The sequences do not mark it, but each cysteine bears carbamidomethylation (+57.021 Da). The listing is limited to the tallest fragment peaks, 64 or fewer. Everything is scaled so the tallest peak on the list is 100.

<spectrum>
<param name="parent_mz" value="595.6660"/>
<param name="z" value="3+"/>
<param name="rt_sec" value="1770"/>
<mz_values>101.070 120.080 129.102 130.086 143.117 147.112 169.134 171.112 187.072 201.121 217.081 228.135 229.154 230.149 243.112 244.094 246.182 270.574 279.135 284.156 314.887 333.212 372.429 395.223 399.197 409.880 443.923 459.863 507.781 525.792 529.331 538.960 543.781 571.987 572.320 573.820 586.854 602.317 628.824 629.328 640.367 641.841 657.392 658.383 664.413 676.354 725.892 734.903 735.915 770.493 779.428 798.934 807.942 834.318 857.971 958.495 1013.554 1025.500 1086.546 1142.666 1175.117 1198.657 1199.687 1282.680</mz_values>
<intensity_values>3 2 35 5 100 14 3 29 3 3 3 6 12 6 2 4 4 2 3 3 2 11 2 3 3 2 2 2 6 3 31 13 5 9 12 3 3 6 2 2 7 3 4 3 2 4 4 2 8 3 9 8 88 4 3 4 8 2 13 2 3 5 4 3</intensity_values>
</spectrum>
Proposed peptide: AVGSGSKGKGGEIQPVSVK
Estimated confidence: 99%
Modified residues: none | Molecular formula: C76H133N23O26 | Calculated monoisotopic mass: 1783.9792 Da | Precursor error: -1.7 ppm | Backbone bonds with an ion: 11 of 18 | From protein: 10 kDa heat shock protein, mitochondrial (HSPE1, P61604) | Species: Homo sapiens | Residues the ladder does not order: G5-K7, G8-K9, G10-I13, P15-V16
Fragment ions: 147.112 (y_1), 246.182 (y_2), 333.212 (y_3), 529.331 (y_5), 657.392 (y_6), 1013.554 (y_10), 1198.657 (y_12), 735.915 (y_15++), 779.428 (y_16++), 807.942 (y_17++), 538.960 (y_17+++), 571.987 (y_18+++), 171.112 (b_2), 228.135 (b_3), 628.824 (b_14++), 129.102 (y_1-H2O), 130.086 (y_1-NH3), 229.154 (y_2-NH3), 640.367 (y_6-NH3), 798.934 (y_17-H2O++), 143.117 (a_2), 187.072 (int(GE)), 244.094 (int(GGE)), 101.070 (imm. Q), 572.320 (y_18+++ 13C), 629.328 (b_14++ 13C)

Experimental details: Organism(s): Homo sapiens. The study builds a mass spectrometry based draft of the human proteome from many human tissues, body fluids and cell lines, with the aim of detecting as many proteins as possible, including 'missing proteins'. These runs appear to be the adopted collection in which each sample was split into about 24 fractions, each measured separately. The method of fragmentation was HCD.